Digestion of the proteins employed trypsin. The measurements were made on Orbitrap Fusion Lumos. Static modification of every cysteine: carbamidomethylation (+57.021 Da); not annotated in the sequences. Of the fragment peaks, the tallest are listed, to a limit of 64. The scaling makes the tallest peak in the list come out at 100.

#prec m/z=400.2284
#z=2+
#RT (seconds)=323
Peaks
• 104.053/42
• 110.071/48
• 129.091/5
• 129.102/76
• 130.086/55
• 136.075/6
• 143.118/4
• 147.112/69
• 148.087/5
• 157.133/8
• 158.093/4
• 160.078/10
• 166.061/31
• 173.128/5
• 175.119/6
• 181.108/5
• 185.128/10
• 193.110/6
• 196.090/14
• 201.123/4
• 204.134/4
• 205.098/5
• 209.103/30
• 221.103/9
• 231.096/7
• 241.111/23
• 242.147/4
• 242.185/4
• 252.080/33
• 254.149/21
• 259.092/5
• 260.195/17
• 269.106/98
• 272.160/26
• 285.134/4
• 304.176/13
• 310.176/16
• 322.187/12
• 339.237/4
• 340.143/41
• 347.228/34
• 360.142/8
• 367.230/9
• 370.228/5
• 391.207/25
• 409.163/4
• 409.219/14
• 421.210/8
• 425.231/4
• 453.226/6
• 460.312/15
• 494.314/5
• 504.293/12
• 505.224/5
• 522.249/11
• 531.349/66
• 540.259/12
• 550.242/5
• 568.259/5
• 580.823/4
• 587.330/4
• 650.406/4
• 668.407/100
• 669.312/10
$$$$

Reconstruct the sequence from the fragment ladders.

The neutral mass of the precursor (m/z 400.2284, 2+) is 798.442 Da.

The y ions, taken from the C-terminus, build up from water plus a proton (19.018):
y1 147.112: +128.094 = K
y2 260.195: +113.083 = L/I
y3 347.228: +87.033 = S
y4 460.312: +113.084 = L/I
y5 531.349: +71.037 = A
y6 668.407: +137.058 = H
Subtract the last y ion from the whole peptide (MH+): 131.04 = M

b series from the N-terminal end, starting value H+ (1.007):
b2 269.106: +268.099 = a gap that may be H + M (this step gives no order)
b3 340.143: +71.037 = A
b4 453.226: +113.083 = L/I
b5 540.259: +87.033 = S
Last b -> MH+ - H2O (whole peptide): 241.18 = a gap that may be K + L/I (this step gives no order)

The matched peptide reads MHALSLK and has a calculated mass of 798.442 Da. These steps cannot tell L from I.

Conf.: 0.99
Ion assignments: immonium M (104.053), immonium H (110.071), y1-H2O (129.102), y1-NH3 (130.086), y1 (147.112), internal AL-CO (157.133), internal LS-CO (173.128), internal HA-CO (181.108), internal AL (185.128), internal LS (201.123), internal HA (209.103), a2 (241.111), y2-H2O (242.185), internal ALS-H2O (254.149), y2 (260.195), b2 (269.106), internal ALS (272.160), internal HAL (322.187), b3 (340.143), y3 (347.228), internal HALS (409.219), a4 (425.231), b4 (453.226), y4 (460.312), b5-H2O (522.249), y5 (531.349), b5 (540.259), y6 (668.407)